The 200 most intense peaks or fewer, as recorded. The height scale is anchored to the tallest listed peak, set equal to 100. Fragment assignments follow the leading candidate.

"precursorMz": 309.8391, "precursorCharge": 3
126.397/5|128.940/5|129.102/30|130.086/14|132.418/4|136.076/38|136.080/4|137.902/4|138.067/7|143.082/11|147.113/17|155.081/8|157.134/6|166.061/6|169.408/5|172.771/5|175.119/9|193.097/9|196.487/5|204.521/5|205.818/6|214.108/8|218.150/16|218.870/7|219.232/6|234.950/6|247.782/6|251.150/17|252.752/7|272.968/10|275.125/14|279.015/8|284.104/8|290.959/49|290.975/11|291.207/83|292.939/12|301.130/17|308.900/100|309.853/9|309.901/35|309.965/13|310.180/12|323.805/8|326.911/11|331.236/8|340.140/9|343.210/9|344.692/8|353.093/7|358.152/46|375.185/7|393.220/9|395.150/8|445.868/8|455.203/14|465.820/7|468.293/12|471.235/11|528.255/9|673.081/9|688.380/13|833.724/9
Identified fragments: 129.102 y1-H2O, 130.086 y1-NH3, 136.076 Imm-Y, 143.082 b2, 147.113 y1, 218.150 y2, 331.236 y3, 344.692 y6++, 358.152 internal GYH, 393.220 y7++, 455.203 internal PGYH, 468.293 y4, 471.235 internal GYHL, 688.380 y6
Candidate: AAPGYHLAK, 99%
PTMs: none
Error: -2.1 ppm
Bond coverage: 6 of 8
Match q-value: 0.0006
Source protein: Alpha-1,4 glucan phosphorylase (THSYN_21245, A0A2K8UCI9)
Protein positions: 610-618
Taxon: Candidatus Thiodictyon
Order taken from the database: G4-Y5

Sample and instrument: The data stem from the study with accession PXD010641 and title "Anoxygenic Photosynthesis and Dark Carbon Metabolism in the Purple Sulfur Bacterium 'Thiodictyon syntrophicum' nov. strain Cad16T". The sample comes from Candidatus Thiodictyon syntrophicum str. Cad16. Sample details: strain: Cad16T; genome: GCA_002813775.1; material: cells from in situ dialysis bag culture; medium: autotrophic Pfennig's medium II; setting: Lake Cadagno chemocline, in situ. Protein cleavage by trypsin. Acquired on Q Exactive with HCD.